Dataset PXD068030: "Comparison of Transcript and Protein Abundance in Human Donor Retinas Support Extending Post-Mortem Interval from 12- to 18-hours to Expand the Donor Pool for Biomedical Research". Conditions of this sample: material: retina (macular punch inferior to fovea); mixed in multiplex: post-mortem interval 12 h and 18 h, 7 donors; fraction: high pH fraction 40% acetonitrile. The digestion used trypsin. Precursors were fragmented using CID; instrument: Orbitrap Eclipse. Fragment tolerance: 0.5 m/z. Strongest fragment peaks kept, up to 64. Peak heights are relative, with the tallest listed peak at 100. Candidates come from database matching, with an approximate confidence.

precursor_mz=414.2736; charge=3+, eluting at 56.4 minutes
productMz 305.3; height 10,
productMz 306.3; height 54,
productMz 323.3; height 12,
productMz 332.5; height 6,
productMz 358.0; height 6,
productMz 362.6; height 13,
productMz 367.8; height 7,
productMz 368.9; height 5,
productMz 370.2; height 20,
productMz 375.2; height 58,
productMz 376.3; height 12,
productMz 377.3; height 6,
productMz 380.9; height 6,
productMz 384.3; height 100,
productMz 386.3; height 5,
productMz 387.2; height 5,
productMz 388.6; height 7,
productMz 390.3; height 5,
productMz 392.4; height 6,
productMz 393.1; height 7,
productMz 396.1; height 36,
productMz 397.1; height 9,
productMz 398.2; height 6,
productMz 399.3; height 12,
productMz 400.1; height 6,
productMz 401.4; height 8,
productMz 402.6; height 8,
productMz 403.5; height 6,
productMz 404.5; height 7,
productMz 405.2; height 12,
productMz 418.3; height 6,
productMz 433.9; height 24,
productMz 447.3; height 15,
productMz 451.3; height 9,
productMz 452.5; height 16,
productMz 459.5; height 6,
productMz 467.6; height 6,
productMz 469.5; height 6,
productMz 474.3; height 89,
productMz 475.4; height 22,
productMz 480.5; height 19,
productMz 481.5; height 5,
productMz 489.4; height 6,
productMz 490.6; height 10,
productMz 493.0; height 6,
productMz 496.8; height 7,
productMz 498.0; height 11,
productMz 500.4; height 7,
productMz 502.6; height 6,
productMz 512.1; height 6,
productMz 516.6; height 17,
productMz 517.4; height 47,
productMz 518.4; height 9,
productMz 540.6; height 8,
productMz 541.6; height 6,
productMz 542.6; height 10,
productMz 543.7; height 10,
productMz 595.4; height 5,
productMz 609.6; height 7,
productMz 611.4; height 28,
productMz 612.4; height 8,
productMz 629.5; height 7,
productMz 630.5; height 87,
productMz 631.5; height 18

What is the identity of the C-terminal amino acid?
Arginine, i.e. R.

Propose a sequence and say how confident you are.
(tmtpro)-LVLHVLSR (prob. 99%)

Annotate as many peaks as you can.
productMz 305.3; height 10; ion n/a,
productMz 306.3; height 54; ion y5^2+,
productMz 323.3; height 12; ion n/a,
productMz 332.5; height 6; ion n/a,
productMz 358.0; height 6; ion n/a,
productMz 362.6; height 13; ion n/a,
productMz 367.8; height 7; ion n/a,
productMz 368.9; height 5; ion n/a,
productMz 370.2; height 20; ion n/a,
productMz 375.2; height 58; ion y3,
productMz 376.3; height 12; ion y3 isotope,
productMz 377.3; height 6; ion n/a,
productMz 380.9; height 6; ion n/a,
productMz 384.3; height 100; ion b4^2+,
productMz 386.3; height 5; ion n/a,
productMz 387.2; height 5; ion n/a,
productMz 388.6; height 7; ion n/a,
productMz 390.3; height 5; ion a1,
productMz 392.4; height 6; ion n/a,
productMz 393.1; height 7; ion n/a,
productMz 396.1; height 36; ion n/a,
productMz 397.1; height 9; ion n/a,
productMz 398.2; height 6; ion n/a,
productMz 399.3; height 12; ion n/a,
productMz 400.1; height 6; ion n/a,
productMz 401.4; height 8; ion n/a,
productMz 402.6; height 8; ion n/a,
productMz 403.5; height 6; ion n/a,
productMz 404.5; height 7; ion n/a,
productMz 405.2; height 12; ion n/a,
productMz 418.3; height 6; ion b1,
productMz 433.9; height 24; ion b5^2+,
productMz 447.3; height 15; ion n/a,
productMz 451.3; height 9; ion n/a,
productMz 452.5; height 16; ion n/a,
productMz 459.5; height 6; ion n/a,
productMz 467.6; height 6; ion n/a,
productMz 469.5; height 6; ion n/a,
productMz 474.3; height 89; ion y4,
productMz 475.4; height 22; ion y4 isotope,
productMz 480.5; height 19; ion n/a,
productMz 481.5; height 5; ion n/a,
productMz 489.4; height 6; ion a2,
productMz 490.6; height 10; ion b6^2+,
productMz 493.0; height 6; ion n/a,
productMz 496.8; height 7; ion n/a,
productMz 498.0; height 11; ion n/a,
productMz 500.4; height 7; ion n/a,
productMz 502.6; height 6; ion n/a,
productMz 512.1; height 6; ion n/a,
productMz 516.6; height 17; ion n/a,
productMz 517.4; height 47; ion b2,
productMz 518.4; height 9; ion b2 isotope,
productMz 540.6; height 8; ion n/a,
productMz 541.6; height 6; ion n/a,
productMz 542.6; height 10; ion n/a,
productMz 543.7; height 10; ion n/a,
productMz 595.4; height 5; ion n/a,
productMz 609.6; height 7; ion n/a,
productMz 611.4; height 28; ion y5,
productMz 612.4; height 8; ion y5 isotope,
productMz 629.5; height 7; ion n/a,
productMz 630.5; height 87; ion b3,
productMz 631.5; height 18; ion b3 isotope

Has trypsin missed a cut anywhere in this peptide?
Zero missed sites.

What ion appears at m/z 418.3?
You are looking at b1 at m/z 418.3, which corresponds to the first residue (L), charge 1+.